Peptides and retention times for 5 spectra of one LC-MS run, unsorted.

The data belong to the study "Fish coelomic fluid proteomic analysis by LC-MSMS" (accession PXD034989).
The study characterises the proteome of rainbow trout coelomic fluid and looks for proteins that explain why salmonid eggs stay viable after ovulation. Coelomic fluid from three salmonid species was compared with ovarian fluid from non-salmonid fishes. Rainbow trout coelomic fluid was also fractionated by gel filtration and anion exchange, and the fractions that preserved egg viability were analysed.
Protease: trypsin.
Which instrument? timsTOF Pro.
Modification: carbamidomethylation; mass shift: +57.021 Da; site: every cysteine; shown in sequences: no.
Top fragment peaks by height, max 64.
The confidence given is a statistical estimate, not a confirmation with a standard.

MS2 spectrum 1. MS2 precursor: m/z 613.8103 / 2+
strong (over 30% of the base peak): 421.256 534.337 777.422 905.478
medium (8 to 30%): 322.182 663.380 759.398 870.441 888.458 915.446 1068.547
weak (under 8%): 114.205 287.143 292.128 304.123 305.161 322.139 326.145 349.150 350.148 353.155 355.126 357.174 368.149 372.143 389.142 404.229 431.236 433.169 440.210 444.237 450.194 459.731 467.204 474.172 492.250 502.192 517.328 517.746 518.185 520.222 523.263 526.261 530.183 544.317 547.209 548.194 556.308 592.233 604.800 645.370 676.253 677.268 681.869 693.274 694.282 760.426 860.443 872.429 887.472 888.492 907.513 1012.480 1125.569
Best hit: TGYQNELVFR
How sure: 99%
Peak annotations:
292.128: YQ internal
304.123: b3-H2O
305.161: y2-NH3
322.139: b3
322.182: y2
349.150: GYQ internal
357.174: NEL internal
404.229: y3-NH3
421.256: y3
433.169: b4-NH3
444.237: y7-H2O++
450.194: b4
526.261: y8-NH3++
534.337: y4
547.209: b5-NH3
604.800: parent-H2O++
645.370: y5-H2O
663.380: y5
676.253: b6-NH3
693.274: b6
777.422: y6
887.472: y7-H2O
888.458: y7-NH3
905.478: y7
1068.547: y8
1125.569: y9
Eluted at 46.7 min

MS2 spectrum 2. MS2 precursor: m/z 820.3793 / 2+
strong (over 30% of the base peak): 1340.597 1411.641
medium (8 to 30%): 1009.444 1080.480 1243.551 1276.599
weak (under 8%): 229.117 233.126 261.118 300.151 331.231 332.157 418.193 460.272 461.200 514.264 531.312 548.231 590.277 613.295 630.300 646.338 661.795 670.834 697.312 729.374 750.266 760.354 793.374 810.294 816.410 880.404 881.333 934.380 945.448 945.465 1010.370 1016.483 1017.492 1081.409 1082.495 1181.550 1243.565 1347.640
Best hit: EVAPYAESM[Oxidation]DAEALK
How sure: 99%
Peak annotations:
229.117: b2
300.151: b3
331.231: y3
332.157: APY internal
460.272: y4
461.200: PYAE internal
531.312: y5
548.231: PYAES internal
613.295: b6-H2O
646.338: y6
661.795: y12-H2O++
697.312: y13-H2O++
729.374: y7-CH4SO
760.354: b7
793.374: y7
816.410: y8-CH4SO
880.404: y8
945.448: y9-CH4SO
1009.444: y9
1016.483: y10-CH4SO
1017.492: y10-CH4SO M+1
1080.480: y10
1243.551: y11
1276.599: y12-CH4SO
1340.597: y12
1347.640: y13-CH4SO
1411.641: y13
Eluted at 41.5 min

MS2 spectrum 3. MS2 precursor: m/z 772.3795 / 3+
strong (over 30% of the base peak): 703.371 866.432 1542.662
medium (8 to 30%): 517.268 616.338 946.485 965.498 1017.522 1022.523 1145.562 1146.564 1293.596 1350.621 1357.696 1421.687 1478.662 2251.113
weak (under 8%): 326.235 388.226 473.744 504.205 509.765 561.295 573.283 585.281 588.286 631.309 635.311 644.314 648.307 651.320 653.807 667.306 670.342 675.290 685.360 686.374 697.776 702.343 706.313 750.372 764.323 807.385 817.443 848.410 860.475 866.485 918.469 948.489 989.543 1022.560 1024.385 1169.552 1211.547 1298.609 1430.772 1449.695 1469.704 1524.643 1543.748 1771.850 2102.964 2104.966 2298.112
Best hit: LVIKDM[Oxidation]TEAEM[Oxidation]GVYSVEVNR
How sure: 99%
Peak annotations:
388.226: y3
473.744: b8++
517.268: y4
585.281: y10++
616.338: y5
667.306: b12-NH3++
685.360: y6-H2O
703.371: y6
817.443: b7
866.432: y7
946.485: b8
965.498: y8
1017.522: b9
1022.523: y9
1146.564: b10
1169.552: y10
1293.596: b11
1298.609: y11
1350.621: b12
1421.687: a13
1449.695: b13
2102.964: y18
Eluted at 52.0 min

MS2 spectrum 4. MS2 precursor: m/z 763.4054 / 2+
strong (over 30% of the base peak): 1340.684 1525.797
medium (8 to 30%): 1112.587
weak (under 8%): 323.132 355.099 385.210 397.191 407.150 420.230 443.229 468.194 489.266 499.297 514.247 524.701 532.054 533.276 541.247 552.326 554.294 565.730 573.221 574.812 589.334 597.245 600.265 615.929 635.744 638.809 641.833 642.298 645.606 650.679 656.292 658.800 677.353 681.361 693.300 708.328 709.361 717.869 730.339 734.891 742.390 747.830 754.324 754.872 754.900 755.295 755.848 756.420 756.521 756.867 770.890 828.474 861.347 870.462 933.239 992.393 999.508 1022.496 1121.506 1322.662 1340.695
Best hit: GKPMIENPAVGEVGK
How sure: 99%
Peak annotations:
397.191: b4-NH3
489.266: y5
734.891: y14++
756.420: y8
870.462: y9
999.508: y10
1112.587: y11
1322.662: b13
1340.684: y13
1525.797: parent
Eluted at 33.4 min

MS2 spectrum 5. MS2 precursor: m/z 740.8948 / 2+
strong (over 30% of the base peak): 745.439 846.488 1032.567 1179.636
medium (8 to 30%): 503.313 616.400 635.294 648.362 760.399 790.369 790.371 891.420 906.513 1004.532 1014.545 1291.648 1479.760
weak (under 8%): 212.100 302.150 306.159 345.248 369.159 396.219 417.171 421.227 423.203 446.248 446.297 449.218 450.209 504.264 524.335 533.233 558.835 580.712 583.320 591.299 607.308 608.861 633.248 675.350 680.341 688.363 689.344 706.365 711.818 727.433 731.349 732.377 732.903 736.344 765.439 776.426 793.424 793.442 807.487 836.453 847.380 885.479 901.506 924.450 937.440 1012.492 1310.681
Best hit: GLMFWTEIGTVVK
How sure: 99%
Peak annotations:
302.150: b3
345.248: y3
417.171: WTE internal
421.227: a4
446.297: y4
449.218: b4
503.313: y5
616.400: y6
635.294: b5
727.433: y7-H2O
732.377: parent-NH3++
736.344: b6
745.439: y7
846.488: y8
847.380: b7-H2O
1014.545: y9-H2O
1032.567: y9
1179.636: y10
1310.681: y11
Eluted at 90.3 min